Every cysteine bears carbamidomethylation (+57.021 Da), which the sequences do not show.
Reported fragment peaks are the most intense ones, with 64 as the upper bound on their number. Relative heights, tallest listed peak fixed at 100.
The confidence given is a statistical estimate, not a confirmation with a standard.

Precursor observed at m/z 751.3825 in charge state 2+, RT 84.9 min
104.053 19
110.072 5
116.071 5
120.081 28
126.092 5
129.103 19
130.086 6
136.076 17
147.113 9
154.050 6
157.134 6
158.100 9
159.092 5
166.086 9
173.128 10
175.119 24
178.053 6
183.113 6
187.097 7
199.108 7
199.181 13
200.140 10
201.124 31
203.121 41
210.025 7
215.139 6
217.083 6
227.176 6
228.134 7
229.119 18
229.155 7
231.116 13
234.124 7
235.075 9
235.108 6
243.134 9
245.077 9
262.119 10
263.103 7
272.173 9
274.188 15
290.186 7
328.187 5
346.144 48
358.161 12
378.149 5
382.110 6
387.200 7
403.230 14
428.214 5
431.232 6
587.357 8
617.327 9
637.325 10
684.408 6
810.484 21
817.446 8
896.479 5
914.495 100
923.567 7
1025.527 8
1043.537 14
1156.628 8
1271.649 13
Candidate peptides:
  MVDLEPTVVDEVR [99%]
Modifications: none | Error: +0.7 ppm | Intensity explained: 58% | Observed mass: 1500.750 Da
Matched peaks:
m/z 175.119: y1
m/z 274.188: y2
m/z 403.230: y3
m/z 617.327: y5
m/z 817.446: y7
m/z 914.495: y8
m/z 1043.537: y9
m/z 1156.628: y10
m/z 1271.649: y11
m/z 231.116: b2
m/z 346.144: b3
m/z 896.479: y8-H2O
m/z 1025.527: y9-H2O
m/z 203.121: a2
m/z 173.128: int. TV-CO
m/z 183.113: int. TV-H2O
m/z 199.108: int. PT
m/z 201.124: int. TV
m/z 215.139: int. LE-CO
m/z 217.083: int. DE-CO
m/z 229.119: int. DL
m/z 243.134: int. LE
m/z 245.077: int. DE
m/z 328.187: int. VDL
m/z 358.161: int. DLE
m/z 104.053: imm(M)

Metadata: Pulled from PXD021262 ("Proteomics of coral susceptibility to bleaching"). The study asks how coral proteomes relate to susceptibility to thermal bleaching. Colonies of Montipora capitata were split in half; one half was heated to 30°C to induce bleaching while the other stayed at ambient 25°C, and samples were taken before bleaching and at time points through recovery. Sample details: organism: Montipora capitata; material: coral tissue and skeletal matrix. Digestion protease: trypsin. Instrument and fragmentation method: Q Exactive, HCD.